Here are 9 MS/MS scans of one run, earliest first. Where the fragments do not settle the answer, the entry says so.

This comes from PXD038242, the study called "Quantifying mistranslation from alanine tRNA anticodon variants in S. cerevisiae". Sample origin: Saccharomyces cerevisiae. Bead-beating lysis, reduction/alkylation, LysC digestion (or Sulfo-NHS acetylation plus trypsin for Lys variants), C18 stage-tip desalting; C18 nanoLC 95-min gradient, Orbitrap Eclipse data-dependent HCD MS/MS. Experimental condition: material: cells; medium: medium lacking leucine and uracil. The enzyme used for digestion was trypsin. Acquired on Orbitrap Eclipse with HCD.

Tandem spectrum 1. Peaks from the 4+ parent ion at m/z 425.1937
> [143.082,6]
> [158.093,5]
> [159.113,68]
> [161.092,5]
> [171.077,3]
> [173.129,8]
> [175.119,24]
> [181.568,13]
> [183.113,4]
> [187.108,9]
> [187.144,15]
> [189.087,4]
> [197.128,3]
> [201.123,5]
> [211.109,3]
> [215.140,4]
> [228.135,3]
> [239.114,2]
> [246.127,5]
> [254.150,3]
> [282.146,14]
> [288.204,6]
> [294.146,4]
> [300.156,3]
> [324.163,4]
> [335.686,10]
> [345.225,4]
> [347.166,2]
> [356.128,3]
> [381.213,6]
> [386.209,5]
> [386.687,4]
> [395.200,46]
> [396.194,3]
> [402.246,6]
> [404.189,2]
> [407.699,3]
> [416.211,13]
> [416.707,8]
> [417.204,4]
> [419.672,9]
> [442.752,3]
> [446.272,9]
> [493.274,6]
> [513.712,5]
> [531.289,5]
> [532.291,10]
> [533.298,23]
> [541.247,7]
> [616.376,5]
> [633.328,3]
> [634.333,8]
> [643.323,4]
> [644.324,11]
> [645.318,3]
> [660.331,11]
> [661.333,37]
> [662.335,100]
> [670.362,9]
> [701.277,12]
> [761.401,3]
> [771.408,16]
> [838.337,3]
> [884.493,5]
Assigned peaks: 175.12 [y1 +R] | 404.19 [y3 +ND] | 541.25 [y4 +H] | 701.28 [y5 +C[+57.0215]] | 838.34 [y6 +H] | 419.67 [y6++] | 513.71 [y8++ +ST] | 300.16 [b2 +EK[+42.0106]] | 158.09 [y1-NH3] | 282.15 [b2-H2O] | 381.21 [b3-H2O]
Ranked matches:
#1 EK[+42.0106]VC[+57.0215]ISTHC[+57.0215]HNDR [good]
Monoisotopic mass: 1696.7410 Da | Mass error: +2.8 ppm | Explained intensity: 14%

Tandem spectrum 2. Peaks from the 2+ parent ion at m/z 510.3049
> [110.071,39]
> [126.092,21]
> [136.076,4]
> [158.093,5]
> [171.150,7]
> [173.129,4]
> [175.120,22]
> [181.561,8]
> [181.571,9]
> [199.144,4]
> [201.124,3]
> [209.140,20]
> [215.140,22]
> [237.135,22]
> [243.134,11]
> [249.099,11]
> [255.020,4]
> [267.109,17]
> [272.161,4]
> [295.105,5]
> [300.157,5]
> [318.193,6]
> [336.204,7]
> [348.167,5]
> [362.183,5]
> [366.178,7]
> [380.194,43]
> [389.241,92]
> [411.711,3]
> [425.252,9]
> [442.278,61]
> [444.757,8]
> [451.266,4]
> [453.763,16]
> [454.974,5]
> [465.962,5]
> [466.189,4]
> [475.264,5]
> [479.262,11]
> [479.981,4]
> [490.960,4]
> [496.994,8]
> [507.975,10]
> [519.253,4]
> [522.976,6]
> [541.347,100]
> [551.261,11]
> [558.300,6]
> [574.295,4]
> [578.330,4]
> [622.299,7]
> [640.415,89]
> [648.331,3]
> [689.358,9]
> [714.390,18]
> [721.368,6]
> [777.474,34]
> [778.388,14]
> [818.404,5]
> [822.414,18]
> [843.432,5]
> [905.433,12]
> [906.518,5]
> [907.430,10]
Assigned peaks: 175.12 [y1 +R] | 442.28 [y3 +PK[+42.0106]] | 541.35 [y4 +V] | 640.42 [y5 +V] | 777.47 [y6 +H] | 389.24 [y6++] | 906.52 [y7 +E] | 453.76 [y7++] | 243.13 [b2 +IE] | 380.19 [b3 +H] | 479.26 [b4 +V] | 578.33 [b5 +V] | 158.09 [y1-NH3] | 425.25 [y3-NH3] | 444.76 [y7-H2O++] | 362.18 [b3-H2O] | 215.14 [a2] | 451.27 [a4] | 171.15 [int VV-CO] | 199.14 [int VV] | 209.14 [int HV-CO] | 237.14 [int HV] | 249.10 [int EH-H2O] | 267.11 [int EH] | 336.20 [int HVV] | 348.17 [int EHV-H2O] | 366.18 [int EHV] | 110.07 [imm H] | 126.09 [imm K(ac)-NH3]
Ranked matches:
#1 IEHVVPK[+42.0106]R [firm]
Monoisotopic mass: 1018.5924 Da | Mass error: +2.8 ppm | Explained intensity: 74%
Another precursor seems to contribute: IEGVM[+15.9949]TAQR, 2+, precursor 510.76. Ions: 300.16 [b3] | 475.26 [y4] | 622.30 [y5] | 721.37 [y6] | 778.39 [y7] | 907.43 [y8]

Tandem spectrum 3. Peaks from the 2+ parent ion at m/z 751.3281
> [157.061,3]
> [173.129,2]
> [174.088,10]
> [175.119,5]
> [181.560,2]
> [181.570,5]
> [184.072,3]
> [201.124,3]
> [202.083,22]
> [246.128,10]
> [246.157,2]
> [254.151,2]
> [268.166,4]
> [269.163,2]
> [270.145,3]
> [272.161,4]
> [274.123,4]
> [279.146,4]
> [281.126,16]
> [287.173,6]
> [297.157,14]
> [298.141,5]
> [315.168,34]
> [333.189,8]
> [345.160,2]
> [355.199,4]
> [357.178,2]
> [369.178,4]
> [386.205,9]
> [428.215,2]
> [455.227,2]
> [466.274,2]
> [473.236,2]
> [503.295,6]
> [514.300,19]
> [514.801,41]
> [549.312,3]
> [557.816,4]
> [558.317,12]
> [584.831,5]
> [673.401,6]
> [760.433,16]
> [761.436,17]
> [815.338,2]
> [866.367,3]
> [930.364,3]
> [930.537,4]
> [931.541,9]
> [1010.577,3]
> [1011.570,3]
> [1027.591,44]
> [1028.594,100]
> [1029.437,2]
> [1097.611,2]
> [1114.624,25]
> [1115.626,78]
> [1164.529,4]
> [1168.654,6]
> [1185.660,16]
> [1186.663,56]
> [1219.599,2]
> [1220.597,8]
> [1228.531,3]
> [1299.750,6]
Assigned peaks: 175.12 [y1 +R] | 815.34 [y7] | 930.36 [y8 +D] | 1029.44 [y9 +V] | 1228.53 [y11 +AQ] | 274.12 [b2 +C[+57.0215]I] | 345.16 [b3 +A] | 866.37 [y8-CH4SO] | 1164.53 [y11-CH4SO] | 246.13 [a2]
Ranked matches:
#1 C[+57.0215]IAQVDGTYM[+15.9949]DGR [good]
Monoisotopic mass: 1500.6337 Da | Mass error: +5.3 ppm | Explained intensity: 5%

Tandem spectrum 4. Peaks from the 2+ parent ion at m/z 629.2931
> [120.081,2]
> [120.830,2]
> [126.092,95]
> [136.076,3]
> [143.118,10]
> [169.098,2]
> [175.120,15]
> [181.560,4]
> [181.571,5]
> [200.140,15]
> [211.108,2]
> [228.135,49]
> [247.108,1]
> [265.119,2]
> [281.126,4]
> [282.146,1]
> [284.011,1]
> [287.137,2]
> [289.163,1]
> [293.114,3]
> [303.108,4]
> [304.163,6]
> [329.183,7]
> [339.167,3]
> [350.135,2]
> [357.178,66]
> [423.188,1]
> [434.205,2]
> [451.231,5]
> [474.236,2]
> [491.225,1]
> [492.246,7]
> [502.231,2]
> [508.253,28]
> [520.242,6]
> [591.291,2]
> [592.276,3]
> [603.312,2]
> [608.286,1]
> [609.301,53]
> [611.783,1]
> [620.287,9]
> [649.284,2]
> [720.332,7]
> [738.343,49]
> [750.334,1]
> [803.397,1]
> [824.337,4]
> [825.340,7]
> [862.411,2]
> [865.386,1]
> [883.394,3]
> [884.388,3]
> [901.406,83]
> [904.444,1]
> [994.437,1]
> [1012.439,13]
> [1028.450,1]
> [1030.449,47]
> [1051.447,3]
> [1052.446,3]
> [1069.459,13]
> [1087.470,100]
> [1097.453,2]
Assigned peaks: 175.12 [y1 +R] | 304.16 [y2 +E] | 451.23 [y3 +F] | 508.25 [y4 +G] | 609.30 [y5 +T] | 738.34 [y6 +E] | 901.41 [y7 +Y] | 1030.45 [y8 +E] | 1087.47 [y9 +G] | 228.14 [b2 +K[+42.0106]G] | 357.18 [b3 +E] | 520.24 [b4 +Y] | 649.28 [b5 +E] | 750.33 [b6 +T] | 287.14 [y2-NH3] | 434.21 [y3-NH3] | 491.23 [y4-NH3] | 591.29 [y5-H2O] | 592.28 [y5-NH3] | 720.33 [y6-H2O] | 883.39 [y7-H2O] | 884.39 [y7-NH3] | 1012.44 [y8-H2O] | 1069.46 [y9-H2O] | 211.11 [b2-NH3] | 339.17 [b3-H2O] | 502.23 [b4-H2O] | 143.12 [a1] | 200.14 [a2] | 329.18 [a3] | 492.25 [a4] | 620.29 [precursor-H2O++] | 265.12 [int EY-CO] | 293.11 [int EY] | 350.14 [int GEY] | 120.08 [imm F] | 126.09 [imm K(ac)-NH3] | 136.08 [imm Y]
Ranked matches:
#1 K[+42.0106]GEYETGFER [firm]
Monoisotopic mass: 1256.5673 Da | Mass error: +3.4 ppm | Explained intensity: 92%

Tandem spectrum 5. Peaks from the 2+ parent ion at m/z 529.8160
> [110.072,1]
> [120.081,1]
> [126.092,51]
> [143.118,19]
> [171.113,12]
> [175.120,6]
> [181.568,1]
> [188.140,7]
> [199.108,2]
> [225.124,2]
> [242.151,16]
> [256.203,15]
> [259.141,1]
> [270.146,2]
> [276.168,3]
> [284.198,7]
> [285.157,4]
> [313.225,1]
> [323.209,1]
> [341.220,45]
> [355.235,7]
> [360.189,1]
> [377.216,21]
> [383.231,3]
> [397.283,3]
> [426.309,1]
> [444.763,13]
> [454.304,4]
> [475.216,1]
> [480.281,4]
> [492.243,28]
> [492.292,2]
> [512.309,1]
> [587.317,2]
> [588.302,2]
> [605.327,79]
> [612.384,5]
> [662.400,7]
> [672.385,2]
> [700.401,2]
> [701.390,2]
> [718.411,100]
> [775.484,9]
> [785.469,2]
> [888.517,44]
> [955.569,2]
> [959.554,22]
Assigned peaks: 175.12 [y1 +R] | 276.17 [y2 +T] | 377.22 [y3 +T] | 492.24 [y4 +D] | 605.33 [y5 +L] | 718.41 [y6 +L] | 888.52 [y7 +K[+42.0106]] | 444.76 [y7++] | 959.55 [y8 +A] | 480.28 [y8++] | 171.11 [b2 +VA] | 341.22 [b3 +K[+42.0106]] | 454.30 [b4 +L] | 284.20 [b5++ +L] | 259.14 [y2-NH3] | 360.19 [y3-NH3] | 475.22 [y4-NH3] | 587.32 [y5-H2O] | 588.30 [y5-NH3] | 700.40 [y6-H2O] | 701.39 [y6-NH3] | 323.21 [b3-H2O] | 383.23 [b7-H2O++] | 143.12 [a2] | 313.23 [a3] | 426.31 [a4] | 242.15 [int AK[+42.0106]] | 355.24 [int AK[+42.0106]L] | 397.28 [int K[+42.0106]LL] | 512.31 [int K[+42.0106]LLD] | 126.09 [imm K(ac)-NH3]
Ranked matches:
#1 VAK[+42.0106]LLDTTR [firm]
Monoisotopic mass: 1057.6132 Da | Mass error: +4.0 ppm | Explained intensity: 89%

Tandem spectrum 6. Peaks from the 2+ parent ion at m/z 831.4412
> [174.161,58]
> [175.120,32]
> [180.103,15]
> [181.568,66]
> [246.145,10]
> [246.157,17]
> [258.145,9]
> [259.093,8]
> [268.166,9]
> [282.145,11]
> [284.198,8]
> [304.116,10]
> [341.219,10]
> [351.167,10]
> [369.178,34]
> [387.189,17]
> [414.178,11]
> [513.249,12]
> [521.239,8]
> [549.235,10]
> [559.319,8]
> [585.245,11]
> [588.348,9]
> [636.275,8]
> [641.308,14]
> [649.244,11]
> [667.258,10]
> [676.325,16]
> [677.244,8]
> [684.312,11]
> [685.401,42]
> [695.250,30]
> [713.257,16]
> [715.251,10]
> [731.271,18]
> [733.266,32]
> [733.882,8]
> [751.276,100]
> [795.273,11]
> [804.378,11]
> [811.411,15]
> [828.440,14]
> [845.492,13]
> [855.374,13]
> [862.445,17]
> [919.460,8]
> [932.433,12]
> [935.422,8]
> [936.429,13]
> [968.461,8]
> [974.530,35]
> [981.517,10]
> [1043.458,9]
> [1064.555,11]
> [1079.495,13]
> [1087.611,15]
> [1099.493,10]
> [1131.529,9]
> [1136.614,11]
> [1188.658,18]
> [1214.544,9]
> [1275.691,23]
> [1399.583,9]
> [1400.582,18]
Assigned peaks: 175.12 [y1 +R] | 559.32 [y5] | 974.53 [y9] | 1087.61 [y10 +I] | 1188.66 [y11 +T] | 1275.69 [y12 +S] | 387.19 [b3 +ESK[+42.0106]] | 369.18 [b3-H2O]
Ranked matches:
#1 ESK[+42.0106]STINTSLSSPLR [fair]
#2 [+42.0106]-ESKSTINTSLSSPLR [speculative]
Same sequence; the site is what is uncertain.

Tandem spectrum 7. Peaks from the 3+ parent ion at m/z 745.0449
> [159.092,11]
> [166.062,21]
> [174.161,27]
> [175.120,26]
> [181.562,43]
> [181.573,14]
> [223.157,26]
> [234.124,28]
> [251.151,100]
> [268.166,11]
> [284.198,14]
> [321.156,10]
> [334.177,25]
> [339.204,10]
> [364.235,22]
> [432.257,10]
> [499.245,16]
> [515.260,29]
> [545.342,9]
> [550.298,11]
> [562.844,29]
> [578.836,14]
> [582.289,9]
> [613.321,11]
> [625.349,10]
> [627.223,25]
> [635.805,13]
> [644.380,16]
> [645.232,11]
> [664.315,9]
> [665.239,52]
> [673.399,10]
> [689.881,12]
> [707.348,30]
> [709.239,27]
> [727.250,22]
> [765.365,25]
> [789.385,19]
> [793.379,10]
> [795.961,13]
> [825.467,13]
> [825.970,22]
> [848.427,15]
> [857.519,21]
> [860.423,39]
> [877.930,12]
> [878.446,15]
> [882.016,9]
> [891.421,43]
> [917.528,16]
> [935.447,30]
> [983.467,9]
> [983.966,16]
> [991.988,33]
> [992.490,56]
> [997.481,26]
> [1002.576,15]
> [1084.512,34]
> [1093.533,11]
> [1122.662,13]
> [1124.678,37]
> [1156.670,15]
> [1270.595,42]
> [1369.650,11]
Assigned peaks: 175.12 [y1 +R] | 789.39 [y6] | 860.42 [y7 +A] | 997.48 [y8 +H] | 499.25 [y8++] | 1084.51 [y9 +S] | 1270.60 [y10 +W] | 635.81 [y10++] | 1369.65 [y11 +V] | 877.93 [y15++] | 935.45 [y16++ +D] | 991.99 [y17++ +I] | 707.35 [y18+++ +H] | 251.15 [b2 +LH] | 364.24 [b3 +I] | 550.30 [b5 +DA] | 983.47 [y17-NH3++] | 223.16 [a2] | 159.09 [imm W] | 983.97 [y17-NH3++ 13C] | 992.49 [y17++ 13C]
Ranked matches:
#1 LHIDAVNTVWSHANK[+42.0106]DNTR [firm]
Monoisotopic mass: 2232.1036 Da | Mass error: +4.2 ppm | Explained intensity: 42%

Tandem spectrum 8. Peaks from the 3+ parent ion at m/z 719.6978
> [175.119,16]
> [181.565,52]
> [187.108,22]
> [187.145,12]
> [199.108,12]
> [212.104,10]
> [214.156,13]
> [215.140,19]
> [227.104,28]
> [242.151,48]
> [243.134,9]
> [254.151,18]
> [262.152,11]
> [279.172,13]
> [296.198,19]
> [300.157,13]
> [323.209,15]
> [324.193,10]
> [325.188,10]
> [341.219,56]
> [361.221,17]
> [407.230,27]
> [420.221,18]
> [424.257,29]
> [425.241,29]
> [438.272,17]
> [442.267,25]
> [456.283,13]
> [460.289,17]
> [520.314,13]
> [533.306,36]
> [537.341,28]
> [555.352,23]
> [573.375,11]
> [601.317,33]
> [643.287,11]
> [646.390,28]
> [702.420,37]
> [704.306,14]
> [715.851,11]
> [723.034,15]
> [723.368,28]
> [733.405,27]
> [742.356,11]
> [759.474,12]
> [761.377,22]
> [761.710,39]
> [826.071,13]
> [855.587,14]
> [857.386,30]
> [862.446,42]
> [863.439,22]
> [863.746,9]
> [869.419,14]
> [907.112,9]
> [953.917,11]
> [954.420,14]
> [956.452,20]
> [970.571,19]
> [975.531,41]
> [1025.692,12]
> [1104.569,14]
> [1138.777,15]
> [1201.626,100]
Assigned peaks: 175.12 [y1 +R] | 262.15 [y2 +S] | 361.22 [y3 +V] | 460.29 [y4 +V] | 573.38 [y5 +L] | 733.41 [y6 +C[+57.0215]] | 862.45 [y7 +E] | 975.53 [y8 +I] | 1104.57 [y9 +E] | 1201.63 [y10 +P] | 601.32 [y10++] | 857.39 [b8] | 956.45 [b9 +V] | 187.11 [a2] | 424.26 [int GK[+42.0106]VP]
Ranked matches:
#1 DVC[+57.0215]GPTGK[+42.0106]VPEIEC[+57.0215]LVVSR [firm]
Monoisotopic mass: 2156.0606 Da | Mass error: +5.1 ppm | Explained intensity: 31%

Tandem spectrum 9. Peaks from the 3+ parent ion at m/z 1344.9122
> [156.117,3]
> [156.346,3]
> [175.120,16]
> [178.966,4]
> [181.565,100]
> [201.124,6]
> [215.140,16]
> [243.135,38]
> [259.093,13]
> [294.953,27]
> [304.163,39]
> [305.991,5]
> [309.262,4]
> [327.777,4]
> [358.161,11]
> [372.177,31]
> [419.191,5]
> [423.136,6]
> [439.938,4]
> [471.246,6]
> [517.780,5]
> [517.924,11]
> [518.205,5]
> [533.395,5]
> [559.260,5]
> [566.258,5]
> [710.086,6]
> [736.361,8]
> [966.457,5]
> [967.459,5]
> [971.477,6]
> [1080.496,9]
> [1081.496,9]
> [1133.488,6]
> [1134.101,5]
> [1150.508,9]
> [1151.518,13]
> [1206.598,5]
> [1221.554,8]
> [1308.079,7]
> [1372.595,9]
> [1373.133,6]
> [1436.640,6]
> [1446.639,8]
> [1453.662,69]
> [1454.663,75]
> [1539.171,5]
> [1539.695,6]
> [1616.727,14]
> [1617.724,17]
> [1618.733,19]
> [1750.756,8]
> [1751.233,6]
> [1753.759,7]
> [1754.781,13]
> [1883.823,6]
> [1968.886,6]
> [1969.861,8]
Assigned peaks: 175.12 [y1 +R] | 304.16 [y2 +E] | 419.19 [y3 +D] | 566.26 [y4 +F] | 736.36 [y5 +K[+42.0106]] | 966.46 [y7 +TE] | 1080.50 [y8 +N] | 1453.66 [y11 +PFE] | 1616.73 [y12 +Y] | 1968.89 [y15 +SQH] | 1150.51 [y18++ +PYA] | 243.14 [b2 +IE] | 372.18 [b3 +E] | 471.25 [b4 +V] | 1436.64 [y11-NH3] | 215.14 [a2] | 358.16 [int EEV] | 423.14 [int FDC[+57.0215]] | 967.46 [y7 13C] | 1081.50 [y8 13C] | 1454.66 [y11 13C] | 1617.72 [y12 13C] | 1618.73 [y12 13C2]
Ranked matches:
#1 IEEVFDC[+57.0215]WFESGSM[+15.9949]PYASQHYPFENTEK[+42.0106]FDER [good]
Monoisotopic mass: 4031.6931 Da | Mass error: +5.4 ppm | Explained intensity: 55%